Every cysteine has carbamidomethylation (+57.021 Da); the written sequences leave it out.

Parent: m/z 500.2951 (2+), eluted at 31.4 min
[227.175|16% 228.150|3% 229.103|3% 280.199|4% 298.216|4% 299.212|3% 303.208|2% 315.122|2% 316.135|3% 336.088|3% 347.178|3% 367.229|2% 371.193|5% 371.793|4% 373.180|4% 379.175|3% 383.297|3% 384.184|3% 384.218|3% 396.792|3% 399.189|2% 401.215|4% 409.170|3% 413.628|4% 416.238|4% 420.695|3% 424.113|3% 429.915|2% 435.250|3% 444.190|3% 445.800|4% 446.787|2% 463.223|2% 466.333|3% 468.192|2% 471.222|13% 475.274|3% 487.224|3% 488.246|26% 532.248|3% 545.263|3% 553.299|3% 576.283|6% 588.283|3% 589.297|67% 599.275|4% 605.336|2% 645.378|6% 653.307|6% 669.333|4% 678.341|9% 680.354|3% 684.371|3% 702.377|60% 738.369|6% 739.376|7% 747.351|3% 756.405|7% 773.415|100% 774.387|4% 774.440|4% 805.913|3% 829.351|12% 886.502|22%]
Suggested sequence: LLALTSPER - 99%
PTMs: none
Bonds covered: 6 of 8
From protein: Exopolyphosphatase GppA (CCNA_01686, A0A0H3C8J7)
Species: Caulobacter vibrioides
Peak identities: 227.175 is b2 | 280.199 is b3-H2O | 298.216 is b3 | 384.184 is y3-NH3 | 401.215 is y3 | 471.222 is y4-NH3 | 488.246 is y4 | 589.297 is y5 | 684.371 is y6-H2O | 702.377 is y6 | 773.415 is y7 | 886.502 is y8

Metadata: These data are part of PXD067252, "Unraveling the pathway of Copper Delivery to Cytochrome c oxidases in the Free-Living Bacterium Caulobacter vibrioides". Sample source (organism): Caulobacter vibrioides NA1000. The sample: strain: NA1000; material: whole cells. Proteins were subjected to digestion with trypsin. Data acquired on timsTOF Pro.